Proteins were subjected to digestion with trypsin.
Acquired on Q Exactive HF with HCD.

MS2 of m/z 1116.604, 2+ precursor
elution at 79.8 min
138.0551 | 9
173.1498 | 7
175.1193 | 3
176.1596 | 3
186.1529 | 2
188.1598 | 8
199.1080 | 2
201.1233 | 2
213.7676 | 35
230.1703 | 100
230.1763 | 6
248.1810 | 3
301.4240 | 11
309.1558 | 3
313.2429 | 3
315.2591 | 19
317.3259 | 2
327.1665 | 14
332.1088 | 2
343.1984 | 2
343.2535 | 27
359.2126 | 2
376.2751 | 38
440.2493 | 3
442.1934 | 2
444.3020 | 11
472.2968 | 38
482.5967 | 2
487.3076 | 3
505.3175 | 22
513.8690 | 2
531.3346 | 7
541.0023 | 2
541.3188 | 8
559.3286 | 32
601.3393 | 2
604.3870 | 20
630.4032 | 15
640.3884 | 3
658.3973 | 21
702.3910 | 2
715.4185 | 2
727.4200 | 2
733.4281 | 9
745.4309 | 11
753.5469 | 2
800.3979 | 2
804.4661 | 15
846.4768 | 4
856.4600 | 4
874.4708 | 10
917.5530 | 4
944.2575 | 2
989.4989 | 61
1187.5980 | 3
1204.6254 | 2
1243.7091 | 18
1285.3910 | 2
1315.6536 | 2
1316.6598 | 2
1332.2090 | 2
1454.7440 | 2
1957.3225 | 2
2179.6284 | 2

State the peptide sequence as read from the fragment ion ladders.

The neutral mass of the precursor (m/z 1116.604, 2+) is 2231.193 Da.

y ladder (C-terminus first), start = water + proton (19.018):
y1 376.2751: +357.2573 = K(+229.16)
y2 505.3175: +129.0424 = E
y3 604.3870: +99.0695 = V
y4 733.4281: +129.0411 = E
y5 804.4661: +71.0380 = A
y6 917.5530: +113.0869 = L/I
y 1243.7091: +326.1561 = a gap (residues unknown)
From the end of the y ladder to the whole peptide (MH+): 988.49 = a gap (residues unknown)

b series, N-terminal end first, starting from the mass of a proton (1.007):
b1 343.2535: +342.2462 = L/I with the terminal +229.16
b2 472.2968: +129.0433 = E
b3 559.3286: +87.0318 = S
b4 658.3973: +99.0687 = V
b5 745.4309: +87.0336 = S
b6 874.4708: +129.0399 = E
b7 989.4989: +115.0281 = D
b9 1187.5980: +198.0991 = possibly P + T
b10 1315.6536: +128.0556 = Q

So far the sequence reads [TMT6plex]-LESVSED[198.0991 Da]QLAEVEK[TMT6plex], with masses in place of the unread parts. L = Leu or Ile.

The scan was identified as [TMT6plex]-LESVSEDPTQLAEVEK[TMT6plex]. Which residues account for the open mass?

PT weighs 198.100, for the gap of 198.0991.
Total: 2231.194 Da calculated, 2231.193 Da from the precursor.

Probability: 99%
Interpreted peaks: y1 376.2751, y2 505.3175, y3 604.3870, y4 733.4281, y5 804.4661, y6 917.5530, y9 1243.7091, b1 343.2535, b2 472.2968, b3 559.3286, b4 658.3973, b5 745.4309, b6 874.4708, b7 989.4989, b9 1187.5980, b10 1315.6536, y2-H2O 487.3076, y4-H2O 715.4185, b3-H2O 541.3188, b4-H2O 640.3884, b5-H2O 727.4200, b6-H2O 856.4600, a1 315.2591, a2 444.3020, a3 531.3346, a4 630.4032, a6 846.4768, PT internal 199.1080, PTQ-H2O internal 309.1558, PTQ internal 327.1665, SED internal 332.1088, TQL internal 343.1984, PTQL internal 440.2493, DPTQ internal 442.1934, intact tag 230.1703, b10+i 1316.6598